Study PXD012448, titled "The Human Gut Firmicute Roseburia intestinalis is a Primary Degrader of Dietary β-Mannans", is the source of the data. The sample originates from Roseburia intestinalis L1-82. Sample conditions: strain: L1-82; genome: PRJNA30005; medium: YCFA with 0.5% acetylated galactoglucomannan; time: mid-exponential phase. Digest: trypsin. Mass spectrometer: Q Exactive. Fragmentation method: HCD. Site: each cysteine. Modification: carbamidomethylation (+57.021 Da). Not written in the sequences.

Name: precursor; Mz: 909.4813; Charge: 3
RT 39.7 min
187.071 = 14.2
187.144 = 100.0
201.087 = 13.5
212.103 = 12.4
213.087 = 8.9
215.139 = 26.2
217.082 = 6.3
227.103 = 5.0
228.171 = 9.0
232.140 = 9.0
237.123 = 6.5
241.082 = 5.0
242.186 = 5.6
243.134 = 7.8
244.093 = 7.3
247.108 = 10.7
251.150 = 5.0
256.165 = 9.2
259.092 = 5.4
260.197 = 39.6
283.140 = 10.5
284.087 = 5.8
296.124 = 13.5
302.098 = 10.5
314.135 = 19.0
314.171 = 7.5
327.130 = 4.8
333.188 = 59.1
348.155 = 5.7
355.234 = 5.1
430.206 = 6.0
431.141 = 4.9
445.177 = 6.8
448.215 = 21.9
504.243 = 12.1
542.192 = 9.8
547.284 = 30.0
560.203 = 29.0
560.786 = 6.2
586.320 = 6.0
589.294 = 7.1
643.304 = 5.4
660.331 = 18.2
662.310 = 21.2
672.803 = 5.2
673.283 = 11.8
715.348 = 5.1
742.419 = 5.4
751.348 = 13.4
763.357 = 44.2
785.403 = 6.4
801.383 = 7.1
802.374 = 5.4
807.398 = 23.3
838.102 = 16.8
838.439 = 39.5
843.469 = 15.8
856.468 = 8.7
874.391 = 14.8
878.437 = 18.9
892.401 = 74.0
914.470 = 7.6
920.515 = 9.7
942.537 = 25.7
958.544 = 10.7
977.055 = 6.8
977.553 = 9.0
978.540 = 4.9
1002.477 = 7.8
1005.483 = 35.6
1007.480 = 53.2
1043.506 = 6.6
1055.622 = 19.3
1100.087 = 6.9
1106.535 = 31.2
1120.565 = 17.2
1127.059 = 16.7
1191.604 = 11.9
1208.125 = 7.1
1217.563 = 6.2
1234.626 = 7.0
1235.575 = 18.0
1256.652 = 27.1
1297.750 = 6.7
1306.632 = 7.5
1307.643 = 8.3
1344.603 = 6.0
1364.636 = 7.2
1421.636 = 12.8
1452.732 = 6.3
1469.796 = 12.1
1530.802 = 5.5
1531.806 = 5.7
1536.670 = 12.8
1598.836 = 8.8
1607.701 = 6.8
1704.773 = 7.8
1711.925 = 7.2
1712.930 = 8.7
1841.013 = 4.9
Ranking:
* TLPSEMDIKLEGDEIIVTRPNDLK - 99%
PTMs: none
Formula: C118H200N30O41S
Monoisotopic mass: 2725.4208 Da
Error: +0.5 ppm
Cleavages seen: 15 of 23
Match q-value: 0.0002
Protein match: Large ribosomal subunit protein uL6 (rplF, A0AAQ2UDQ9)
Taxon: Roseburia intestinalis
Fragment assignments: 260.20 (y_2) | 586.32 (y_5) | 742.42 (y_6) | 843.47 (y_7) | 942.54 (y_8) | 1055.62 (y_9) | 1297.75 (y_11) | 1469.80 (y_13) | 1598.84 (y_14) | 1711.93 (y_15) | 856.47 (y_15^2) | 920.52 (y_16^2) | 977.06 (y_17^2) | 1100.09 (y_19^2) | 1208.13 (y_21^2) | 1256.65 (y_22^2) | 838.10 (y_22^3) | 215.14 (b_2) | 715.35 (b_13^2) | 242.19 (y_2-H2O) | 187.14 (a_2) | 284.09 (int(EGD-H2O)) | 296.12 (int(PSE-H2O)) | 302.10 (int(EGD)) | 314.14 (int(PSE)) | 327.13 (int(PND)) | 431.14 (int(EGDE)) | 445.18 (int(PSEM)) | 560.20 (int(PSEMD)) | 673.28 (int(PSEMDI)) | 838.44 (y_22^3 iso1) | 977.55 (y_17^2 iso1) | 1712.93 (y_15 iso1)